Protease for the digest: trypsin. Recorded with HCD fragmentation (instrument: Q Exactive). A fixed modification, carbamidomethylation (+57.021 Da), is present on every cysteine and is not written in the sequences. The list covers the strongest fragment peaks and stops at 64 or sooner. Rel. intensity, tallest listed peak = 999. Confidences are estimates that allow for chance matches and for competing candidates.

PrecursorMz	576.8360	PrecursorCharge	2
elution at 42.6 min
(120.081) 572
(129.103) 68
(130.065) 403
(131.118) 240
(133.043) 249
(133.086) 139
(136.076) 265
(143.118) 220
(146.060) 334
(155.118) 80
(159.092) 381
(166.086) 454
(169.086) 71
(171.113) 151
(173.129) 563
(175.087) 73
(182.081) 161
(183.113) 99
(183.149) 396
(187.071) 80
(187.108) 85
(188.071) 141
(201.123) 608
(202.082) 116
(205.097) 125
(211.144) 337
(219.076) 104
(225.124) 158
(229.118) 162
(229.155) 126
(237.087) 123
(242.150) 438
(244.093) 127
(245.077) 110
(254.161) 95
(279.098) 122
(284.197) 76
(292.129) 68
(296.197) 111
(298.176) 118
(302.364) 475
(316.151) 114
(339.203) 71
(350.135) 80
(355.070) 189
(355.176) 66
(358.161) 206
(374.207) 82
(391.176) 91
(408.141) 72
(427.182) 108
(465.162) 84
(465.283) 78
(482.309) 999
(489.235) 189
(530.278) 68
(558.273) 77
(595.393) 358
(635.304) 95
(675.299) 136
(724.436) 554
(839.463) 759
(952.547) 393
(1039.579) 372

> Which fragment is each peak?
y2+ (229.155), y4+ (482.309), y5+ (595.393), y6+ (724.436), y7+ (839.463), y8+ (952.547), y9+ (1039.579), b2+ (201.123), b5+ (558.273), y2-H2O+ (211.144), y4-NH3+ (465.283), b2-H2O+ (183.113), b3-H2O+ (296.197), a2+ (173.129), int(SLD) (316.151), int(LDE) (358.161)

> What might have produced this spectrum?
LSLDELPRPL (prob. 0.99)

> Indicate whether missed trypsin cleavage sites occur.
No.